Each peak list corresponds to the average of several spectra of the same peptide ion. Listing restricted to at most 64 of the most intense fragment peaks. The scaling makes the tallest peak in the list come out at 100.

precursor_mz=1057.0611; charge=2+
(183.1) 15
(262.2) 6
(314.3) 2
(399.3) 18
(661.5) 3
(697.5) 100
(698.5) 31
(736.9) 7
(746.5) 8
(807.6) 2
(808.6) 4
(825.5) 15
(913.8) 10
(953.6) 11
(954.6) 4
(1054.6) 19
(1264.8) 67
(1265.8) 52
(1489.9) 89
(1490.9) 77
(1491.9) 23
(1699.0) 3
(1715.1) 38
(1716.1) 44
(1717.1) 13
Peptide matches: {"AQAQPQPQPLTQQPPAGLSR": "fairly confident"}
Chemical formula: C91H149N29O29 | Calculated mass: 2112.1076 Da | Bonds covered: 8 of 19
Fragment assignments:
y2: 262.2
y7: 697.5
y8: 825.5
y9: 953.6
y10: 1054.6
y12: 1264.8
y14: 1489.9
y16: 1715.1
b4: 399.3
y8-H2O: 807.6
y8-NH3: 808.6
b2-NH3: 183.1
y7 isotope: 698.5
y9 isotope: 954.6
y12 isotope: 1265.8
y14 isotope: 1490.9
y16 isotope: 1716.1

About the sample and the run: Sample from Zea mays. Fragmentation by HCD. Fragment masses are of low resolution, good to about 0.5 m/z.